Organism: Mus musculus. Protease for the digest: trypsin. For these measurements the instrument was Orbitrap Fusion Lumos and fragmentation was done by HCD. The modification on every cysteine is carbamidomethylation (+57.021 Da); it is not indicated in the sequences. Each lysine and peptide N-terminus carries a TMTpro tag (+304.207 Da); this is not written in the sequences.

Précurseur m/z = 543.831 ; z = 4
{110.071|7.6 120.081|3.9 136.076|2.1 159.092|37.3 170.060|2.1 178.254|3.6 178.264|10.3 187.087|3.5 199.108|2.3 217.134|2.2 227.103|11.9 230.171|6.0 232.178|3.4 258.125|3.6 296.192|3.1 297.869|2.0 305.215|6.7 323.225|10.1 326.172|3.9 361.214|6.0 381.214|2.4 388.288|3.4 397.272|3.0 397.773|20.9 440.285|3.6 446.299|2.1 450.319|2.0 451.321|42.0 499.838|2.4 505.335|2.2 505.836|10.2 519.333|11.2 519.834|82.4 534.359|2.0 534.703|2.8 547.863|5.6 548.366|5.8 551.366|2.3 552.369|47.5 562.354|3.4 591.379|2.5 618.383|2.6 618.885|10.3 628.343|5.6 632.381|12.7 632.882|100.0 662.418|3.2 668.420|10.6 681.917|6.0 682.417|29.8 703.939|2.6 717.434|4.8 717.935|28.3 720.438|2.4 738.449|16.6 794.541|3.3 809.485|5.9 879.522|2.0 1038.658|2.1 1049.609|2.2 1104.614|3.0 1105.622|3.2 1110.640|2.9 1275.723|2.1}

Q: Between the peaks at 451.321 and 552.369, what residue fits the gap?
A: A difference of 101.048 is observed; it matches threonine (T), residue mass 101.048.

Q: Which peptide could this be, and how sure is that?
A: GKPFPEVAWTK, very strong, 99%

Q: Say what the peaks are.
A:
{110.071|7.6 [?] 120.081|3.9 [F immonium] 136.076|2.1 [?] 159.092|37.3 [W immonium] 170.060|2.1 [?] 178.254|3.6 [?] 178.264|10.3 [?] 187.087|3.5 [?] 199.108|2.3 [internal-PE-CO] 217.134|2.2 [?] 227.103|11.9 [internal-PE] 230.171|6.0 [?] 232.178|3.4 [?] 258.125|3.6 [internal-AW] 296.192|3.1 [?] 297.869|2.0 [?] 305.215|6.7 [cleaved tag] 323.225|10.1 [?] 326.172|3.9 [internal-PEV] 361.214|6.0 [y3-NH3²⁺] 381.214|2.4 [?] 388.288|3.4 [?] 397.272|3.0 [?] 397.773|20.9 [b2²⁺] 440.285|3.6 [?] 446.299|2.1 [b3²⁺] 450.319|2.0 [?] 451.321|42.0 [y1] 499.838|2.4 [?] 505.335|2.2 [?] 505.836|10.2 [?] 519.333|11.2 [?] 519.834|82.4 [b4²⁺] 534.359|2.0 [y2-H2O] 534.703|2.8 [?] 547.863|5.6 [?] 548.366|5.8 [?] 551.366|2.3 [?] 552.369|47.5 [y2] 562.354|3.4 [?] 591.379|2.5 [?] 618.383|2.6 [?] 618.885|10.3 [?] 628.343|5.6 [?] 632.381|12.7 [?] 632.882|100.0 [b6²⁺] 662.418|3.2 [?] 668.420|10.6 [?] 681.917|6.0 [?] 682.417|29.8 [b7²⁺] 703.939|2.6 [?] 717.434|4.8 [?] 717.935|28.3 [b8²⁺] 720.438|2.4 [y3-H2O] 738.449|16.6 [y3] 794.541|3.3 [b2] 809.485|5.9 [y4] 879.522|2.0 [?] 1038.658|2.1 [b4] 1049.609|2.2 [?] 1104.614|3.0 [?] 1105.622|3.2 [?] 1110.640|2.9 [?] 1275.723|2.1 [?]}

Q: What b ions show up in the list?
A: b2, b3, b4, b6, b7 and b8.

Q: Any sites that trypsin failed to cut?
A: Missed cleavages: none.

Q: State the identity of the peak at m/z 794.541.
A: m/z 794.541 is assigned as b2, that is, the first 2 residues (GK), charge 1+.

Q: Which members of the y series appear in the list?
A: y1, y2, y3 and y4.